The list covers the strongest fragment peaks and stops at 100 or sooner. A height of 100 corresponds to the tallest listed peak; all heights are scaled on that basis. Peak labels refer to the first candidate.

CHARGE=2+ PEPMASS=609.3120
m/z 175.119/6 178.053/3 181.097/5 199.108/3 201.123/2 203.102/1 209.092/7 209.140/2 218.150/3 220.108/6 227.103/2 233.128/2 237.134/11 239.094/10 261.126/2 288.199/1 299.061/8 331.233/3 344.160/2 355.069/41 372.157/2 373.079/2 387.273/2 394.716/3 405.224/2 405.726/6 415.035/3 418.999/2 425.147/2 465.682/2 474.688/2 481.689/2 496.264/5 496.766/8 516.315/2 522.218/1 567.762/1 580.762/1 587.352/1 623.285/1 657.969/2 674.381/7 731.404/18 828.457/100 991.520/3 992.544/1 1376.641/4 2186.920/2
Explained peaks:
- 175.119: y1
- 199.108: a2
- 209.092: b2-H2O
- 227.103: b2
- 288.199: y2
- 372.157: b3-H2O
- 387.273: y3
- 405.726: y8-H2O++
- 496.264: y9++
- 516.315: y4
- 587.352: y5
- 674.381: y6
- 731.404: y7
- 828.457: y8
- 991.520: y9
Matches: {"EPYPGSAEVIR": 0.99}
Modified residues: none
Monoisotopic mass: 1216.6088 Da
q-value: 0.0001
Protein match: Neurexin-1 (NRXN1, Q9ULB1)
Residues: 1385-1395
Organism: Homo sapiens
Measured neutral mass: 1216.609 Da
Order taken from the database: E1-P2

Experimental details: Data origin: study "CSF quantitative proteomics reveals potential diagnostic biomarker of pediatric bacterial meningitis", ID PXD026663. Species of origin: Homo sapiens. The protease used was trypsin. MS/MS acquired on Q Exactive. Multiply charged fragments may be listed at their singly charged m/z, since the data were charge-deconvoluted.